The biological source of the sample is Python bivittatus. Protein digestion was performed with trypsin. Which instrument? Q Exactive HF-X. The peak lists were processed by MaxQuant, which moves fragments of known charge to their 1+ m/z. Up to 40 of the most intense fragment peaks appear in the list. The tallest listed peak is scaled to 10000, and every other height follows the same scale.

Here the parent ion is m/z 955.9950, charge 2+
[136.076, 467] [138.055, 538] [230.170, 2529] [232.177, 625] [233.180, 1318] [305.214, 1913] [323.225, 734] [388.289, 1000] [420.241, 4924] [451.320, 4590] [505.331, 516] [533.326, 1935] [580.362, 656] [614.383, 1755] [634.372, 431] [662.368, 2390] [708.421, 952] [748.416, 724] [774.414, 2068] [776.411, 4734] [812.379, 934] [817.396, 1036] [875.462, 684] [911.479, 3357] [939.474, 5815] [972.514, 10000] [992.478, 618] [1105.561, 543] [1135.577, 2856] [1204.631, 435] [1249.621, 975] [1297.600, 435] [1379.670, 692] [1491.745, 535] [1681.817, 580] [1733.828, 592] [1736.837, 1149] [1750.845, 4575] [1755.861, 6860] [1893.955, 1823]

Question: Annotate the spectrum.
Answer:
m/z 451.32: y1 +K[+304.2071]
m/z 614.38: y2 +Y
m/z 774.41: y3 +C[+57.0215]
m/z 875.46: y4 +T
m/z 972.51: y5 +P
m/z 1135.58: y6 +Y
m/z 1249.62: y7 +N
m/z 1491.75: y9 +IE
m/z 420.24: b1 +[+304.2071]-D
m/z 533.33: b2 +I
m/z 662.37: b3 +E
m/z 776.41: b4 +N
m/z 939.47: b5 +Y
m/z 1297.60: b8 +PTC[+57.0215]
m/z 505.33: a2
m/z 634.37: a3
m/z 748.42: a4
m/z 911.48: a5
m/z 136.08: imm(Y)
m/z 305.21: whole tag

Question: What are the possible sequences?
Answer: [+304.2071]-DIENYPTC[+57.0215]YK[+304.2071] (99%)

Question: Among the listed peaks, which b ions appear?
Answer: b1, b2, b3, b4, b5 and b8.